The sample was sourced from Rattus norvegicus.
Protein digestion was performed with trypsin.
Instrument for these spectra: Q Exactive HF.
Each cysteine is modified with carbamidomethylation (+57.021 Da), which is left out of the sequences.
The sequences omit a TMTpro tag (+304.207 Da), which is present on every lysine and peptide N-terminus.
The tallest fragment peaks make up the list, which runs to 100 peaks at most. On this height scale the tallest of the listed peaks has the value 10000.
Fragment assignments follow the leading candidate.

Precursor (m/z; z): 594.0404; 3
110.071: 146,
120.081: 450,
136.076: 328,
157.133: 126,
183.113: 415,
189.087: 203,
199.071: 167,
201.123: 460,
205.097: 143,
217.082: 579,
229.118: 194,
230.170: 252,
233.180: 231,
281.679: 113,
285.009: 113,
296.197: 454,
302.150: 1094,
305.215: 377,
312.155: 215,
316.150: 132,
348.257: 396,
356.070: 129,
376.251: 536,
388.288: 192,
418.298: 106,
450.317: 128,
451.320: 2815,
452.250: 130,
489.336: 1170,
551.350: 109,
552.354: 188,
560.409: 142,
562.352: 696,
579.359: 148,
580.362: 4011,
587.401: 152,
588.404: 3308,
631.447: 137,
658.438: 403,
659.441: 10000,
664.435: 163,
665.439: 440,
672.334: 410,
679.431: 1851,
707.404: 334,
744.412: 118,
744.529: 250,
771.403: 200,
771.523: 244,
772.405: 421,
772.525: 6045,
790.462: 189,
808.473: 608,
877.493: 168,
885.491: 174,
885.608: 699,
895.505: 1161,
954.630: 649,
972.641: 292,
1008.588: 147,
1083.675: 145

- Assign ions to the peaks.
  183.11 is internal LS-H2O; 189.09 is internal SE-CO; 199.07 is internal SE-H2O; 201.12 is internal LS; 217.08 is internal SE; 229.12 is internal EV; 281.68 is y2-H2O++; 305.22 is intact tag; 316.15 is internal SEV; 348.26 is a1+; 376.25 is b1+; 451.32 is y1+; 489.34 is b2+; 560.41 is a3+; 562.35 is y2-H2O+; 580.36 is y2+; 588.40 is b3+; 631.45 is a4+; 659.44 is b4+; 679.43 is y3+; 744.53 is a5+; 772.53 is b5+; 790.46 is y4-H2O+; 808.47 is y4+; 877.49 is y5-H2O+; 885.61 is b6+; 895.51 is y5+; 954.63 is b7-H2O+; 972.64 is b7+; 1008.59 is y6+; 1083.68 is b8-H2O+

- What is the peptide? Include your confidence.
    ALVALLSEVEK, 0.99

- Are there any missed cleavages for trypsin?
  Zero.

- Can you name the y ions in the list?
  y1, y2, y3, y4, y5 and y6.

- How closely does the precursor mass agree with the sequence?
  The m/z should be 594.0407 in theory, so the error is -0.5 ppm.